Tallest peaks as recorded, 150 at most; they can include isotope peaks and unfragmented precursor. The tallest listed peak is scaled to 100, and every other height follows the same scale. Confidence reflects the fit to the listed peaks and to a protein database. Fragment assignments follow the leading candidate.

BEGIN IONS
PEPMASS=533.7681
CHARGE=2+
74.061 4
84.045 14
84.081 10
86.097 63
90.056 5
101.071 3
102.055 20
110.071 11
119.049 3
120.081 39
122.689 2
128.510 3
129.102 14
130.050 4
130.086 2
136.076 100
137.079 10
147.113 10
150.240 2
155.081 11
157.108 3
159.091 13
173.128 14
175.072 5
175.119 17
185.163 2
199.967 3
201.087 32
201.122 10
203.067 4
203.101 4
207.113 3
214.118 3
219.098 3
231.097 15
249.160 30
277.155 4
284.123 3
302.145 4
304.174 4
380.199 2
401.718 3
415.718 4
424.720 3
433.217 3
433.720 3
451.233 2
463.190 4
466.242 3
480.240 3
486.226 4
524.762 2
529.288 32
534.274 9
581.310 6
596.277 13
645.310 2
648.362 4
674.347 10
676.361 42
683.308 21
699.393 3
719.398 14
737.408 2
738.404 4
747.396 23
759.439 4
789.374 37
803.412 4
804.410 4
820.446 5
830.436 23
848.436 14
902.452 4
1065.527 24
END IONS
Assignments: 74.061 immonium T, 84.045 immonium E-H2O, 90.056 y1, 102.055 immonium E, 120.081 immonium F, 201.087 y2-H2O, 219.098 y2, 304.174 b2, 415.718 b8-H2O²⁺, 424.720 b8²⁺, 480.240 b9-H2O²⁺, 524.762 precursor-H2O²⁺, 529.288 b5, 648.362 a6, 676.361 b6, 719.398 a7, 747.396 b7, 820.446 a8, 830.436 b8-H2O, 848.436 b8
Hits:
1. RFPGAFATEA (near certain, 99%)
Mods: none; Precursor mass error: -2.5 ppm; Matched intensity: 34%; Bonds covered: 6 of 9; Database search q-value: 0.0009; From protein: Uncharacterized protein (SMACR_05514, A0A8S8ZXK1); Location: 212-221; Taxon: Sordaria macrospora; Measured neutral mass: 1065.522 Da; Residues whose order the peaks leave open: R1-F2, P3-A5

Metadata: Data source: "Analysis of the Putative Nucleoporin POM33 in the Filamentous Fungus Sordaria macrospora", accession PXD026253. Species sampled: Sordaria macrospora. Sample conditions: material: mycelium; medium: biomalt maize medium (BMM), liquid; time: 3 days growth; extract: anti-TagRFP-T pulldown, in-gel tryptic digest. Enzymatic digestion was performed using trypsin. Measurements were performed with Q Exactive HF as the instrument. The peak lists were processed by MaxQuant, which moves fragments of known charge to their 1+ m/z.